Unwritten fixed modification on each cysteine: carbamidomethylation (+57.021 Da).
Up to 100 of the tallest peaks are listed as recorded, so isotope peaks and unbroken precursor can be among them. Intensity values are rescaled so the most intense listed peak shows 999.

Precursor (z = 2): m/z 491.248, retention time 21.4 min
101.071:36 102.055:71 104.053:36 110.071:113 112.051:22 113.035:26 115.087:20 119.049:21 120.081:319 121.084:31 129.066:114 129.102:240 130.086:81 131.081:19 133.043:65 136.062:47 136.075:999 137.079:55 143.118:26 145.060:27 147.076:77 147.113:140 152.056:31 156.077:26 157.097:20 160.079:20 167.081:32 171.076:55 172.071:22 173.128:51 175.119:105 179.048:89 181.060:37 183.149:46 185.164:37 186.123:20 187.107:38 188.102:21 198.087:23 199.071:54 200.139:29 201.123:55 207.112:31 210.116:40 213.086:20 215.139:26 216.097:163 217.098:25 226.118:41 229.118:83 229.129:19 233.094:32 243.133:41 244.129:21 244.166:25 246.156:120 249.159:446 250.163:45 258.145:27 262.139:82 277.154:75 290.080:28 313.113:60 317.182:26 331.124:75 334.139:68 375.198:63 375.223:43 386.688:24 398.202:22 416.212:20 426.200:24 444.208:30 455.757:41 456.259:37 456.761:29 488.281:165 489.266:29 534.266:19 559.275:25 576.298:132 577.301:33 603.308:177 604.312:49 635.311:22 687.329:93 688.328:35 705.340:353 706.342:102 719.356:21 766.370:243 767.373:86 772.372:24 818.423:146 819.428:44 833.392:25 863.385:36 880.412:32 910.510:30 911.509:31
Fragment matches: 102.055 Imm-E; 129.102 y1-H2O; 130.086 y1-NH3; 136.075 Imm-Y; 137.079 Imm-Y isotope; 147.113 y1; 244.129 y2-H2O; 249.159 a2; 250.163 a2 isotope; 262.139 y2; 277.154 b2; 313.113 internal-ESN-H2O; 331.124 internal-ESN; 375.223 y3; 444.208 internal-LESN; 489.266 y4; 559.275 y5-NH3; 576.298 y5; 577.301 y5 isotope; 687.329 y6-H2O; 688.328 y6-H2O isotope; 705.340 y6; 706.342 y6 isotope; 818.423 y7; 819.428 y7 isotope
Possible sequences:
1. YLESNLDK | 0.99
PTMs: none
Bonds covered: 7 of 7
Protein match: CD109 antigen (LOC116299474, A0A6P8I7L3)
Order not fixed by the main ion series: none
Apparently also in the isolation window: TNYDLEAR [z=2] - 175.119 y1; 216.097 b2; 246.156 y2; 375.198 y3; 488.281 y4; 603.308 y5; 766.370 y6; 880.412 y7

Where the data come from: Sample from Actinia fragacea. Sample details: extract: SDT buffer protein extract, trypsin digest. Digest: trypsin. The instrument was Q Exactive HF.